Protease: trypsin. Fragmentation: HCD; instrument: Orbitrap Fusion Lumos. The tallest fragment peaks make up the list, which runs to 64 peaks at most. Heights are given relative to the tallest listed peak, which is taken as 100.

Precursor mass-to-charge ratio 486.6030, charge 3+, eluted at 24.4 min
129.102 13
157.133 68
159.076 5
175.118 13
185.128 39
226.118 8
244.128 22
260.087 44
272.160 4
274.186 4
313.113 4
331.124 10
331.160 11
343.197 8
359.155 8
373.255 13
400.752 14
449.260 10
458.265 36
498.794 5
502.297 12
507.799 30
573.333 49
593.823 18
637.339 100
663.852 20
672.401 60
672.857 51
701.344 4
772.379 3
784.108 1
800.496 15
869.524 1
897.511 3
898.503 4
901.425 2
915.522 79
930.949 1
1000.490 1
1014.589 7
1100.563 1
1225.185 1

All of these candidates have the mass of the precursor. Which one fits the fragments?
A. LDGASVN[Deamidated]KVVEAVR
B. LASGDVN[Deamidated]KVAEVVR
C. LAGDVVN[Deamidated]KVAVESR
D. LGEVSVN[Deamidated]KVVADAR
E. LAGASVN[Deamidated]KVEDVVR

It is B, LASGDVN[Deamidated]KVAEVVR.

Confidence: very strong, 99%
Interpreted peaks: 157.133 -> a2 | 159.076 -> AS internal | 175.118 -> y1 | 185.128 -> b2 | 244.128 -> N[Deamidated]K internal | 260.087 -> SGD internal | 272.160 -> b3 | 274.186 -> y2 | 331.124 -> ASGD internal | 343.197 -> VN[Deamidated]K internal | 359.155 -> SGDV internal | 373.255 -> y3 | 400.752 -> y7^2 | 449.260 -> y8-18^2 | 458.265 -> y8^2 | 498.794 -> y9-18^2 | 502.297 -> y4 | 507.799 -> y9^2 | 573.333 -> y5 | 593.823 -> y11^2 | 637.339 -> y12^2 | 663.852 -> y13-18^2 | 672.401 -> y6 | 672.857 -> y13^2 | 800.496 -> y7 | 897.511 -> y8-18 | 898.503 -> y8-17 | 915.522 -> y8 | 1014.589 -> y9